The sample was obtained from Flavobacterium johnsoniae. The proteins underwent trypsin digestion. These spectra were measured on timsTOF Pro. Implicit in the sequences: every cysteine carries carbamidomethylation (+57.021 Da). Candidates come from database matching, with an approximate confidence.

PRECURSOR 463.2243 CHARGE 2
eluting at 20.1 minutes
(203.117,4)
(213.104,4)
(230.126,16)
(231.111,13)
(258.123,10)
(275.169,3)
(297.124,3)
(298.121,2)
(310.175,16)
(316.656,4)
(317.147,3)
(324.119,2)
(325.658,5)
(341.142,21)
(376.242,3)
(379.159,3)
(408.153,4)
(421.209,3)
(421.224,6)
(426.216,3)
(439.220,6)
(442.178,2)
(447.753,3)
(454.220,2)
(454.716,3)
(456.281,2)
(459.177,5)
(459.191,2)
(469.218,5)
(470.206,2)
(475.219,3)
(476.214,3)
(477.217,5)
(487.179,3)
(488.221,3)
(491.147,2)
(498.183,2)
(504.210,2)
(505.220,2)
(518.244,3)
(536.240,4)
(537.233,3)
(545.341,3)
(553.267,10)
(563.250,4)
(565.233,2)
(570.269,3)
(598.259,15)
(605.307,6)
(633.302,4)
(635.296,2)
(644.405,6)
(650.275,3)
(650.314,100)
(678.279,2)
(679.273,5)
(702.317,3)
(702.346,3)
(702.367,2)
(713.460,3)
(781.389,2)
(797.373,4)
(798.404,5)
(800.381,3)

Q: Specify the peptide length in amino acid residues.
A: Number of residues: 7.

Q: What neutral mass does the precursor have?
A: Applying (m/z − 1.00728) × 2 yields 924.434 Da.

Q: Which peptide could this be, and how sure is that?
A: QFPNEYK
Estimated confidence: 0.99

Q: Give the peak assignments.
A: 310.18 -> y2, 439.22 -> y3, 553.27 -> y4, 650.31 -> y5, 325.66 -> y5 2+, 797.37 -> y6, 421.21 -> y3-H2O, 536.24 -> y4-NH3, 316.66 -> y5-H2O 2+, 317.15 -> y5-NH3 2+, 258.12 -> b2-H2O, 469.22 -> b4-H2O, 470.21 -> b4-NH3, 598.26 -> b5-H2O, 454.22 -> prec-H2O 2+, 454.72 -> prec-NH3 2+, 341.14 -> int PNE, 504.21 -> int PNEY

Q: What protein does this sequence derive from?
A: Susd and RagB outer membrane lipoprotein (SAMN05444388_10227, A0A1M5IBB6), residues 310 to 316.

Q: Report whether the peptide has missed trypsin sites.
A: Missed cleavages: none.